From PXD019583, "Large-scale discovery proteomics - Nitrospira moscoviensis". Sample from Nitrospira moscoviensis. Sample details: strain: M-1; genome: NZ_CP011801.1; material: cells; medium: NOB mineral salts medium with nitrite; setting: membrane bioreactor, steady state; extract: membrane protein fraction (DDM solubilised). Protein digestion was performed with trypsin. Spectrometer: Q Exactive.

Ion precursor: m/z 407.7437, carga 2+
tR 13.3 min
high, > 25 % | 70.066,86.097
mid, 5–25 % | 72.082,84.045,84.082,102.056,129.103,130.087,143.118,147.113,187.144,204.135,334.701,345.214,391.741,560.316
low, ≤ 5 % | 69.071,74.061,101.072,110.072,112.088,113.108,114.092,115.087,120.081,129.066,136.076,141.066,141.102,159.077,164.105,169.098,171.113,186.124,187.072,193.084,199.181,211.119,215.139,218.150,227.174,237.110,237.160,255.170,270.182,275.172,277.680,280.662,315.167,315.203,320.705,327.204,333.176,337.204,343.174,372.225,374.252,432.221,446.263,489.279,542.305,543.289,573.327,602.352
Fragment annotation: 84.082 is imm K-NH3; 86.097 is imm L/I; 112.088 is imm R-NH3; 114.092 is a1+; 129.103 is y1-H2O+; 130.087 is y1-NH3+; 147.113 is y1+; 218.150 is y2+; 227.174 is a2+; 237.160 is b2-H2O+; 255.170 is b2+; 280.662 is y5++; 337.204 is y6++; 343.174 is ADR internal; 374.252 is y3+; 489.279 is y4+; 542.305 is y5-H2O+; 543.289 is y5-NH3+; 560.316 is y5+
ID: [Formyl]-LLADRAK [0.85] or something unlisted [0.15]
Modified residues: formylation on the N-terminus | Monoisotopic mass: 813.4709 Da | Error: +2.4 ppm | Backbone bonds with an ion: 6 of 6 | Neutral mass: 813.473 Da | Order not shown by the fragments: none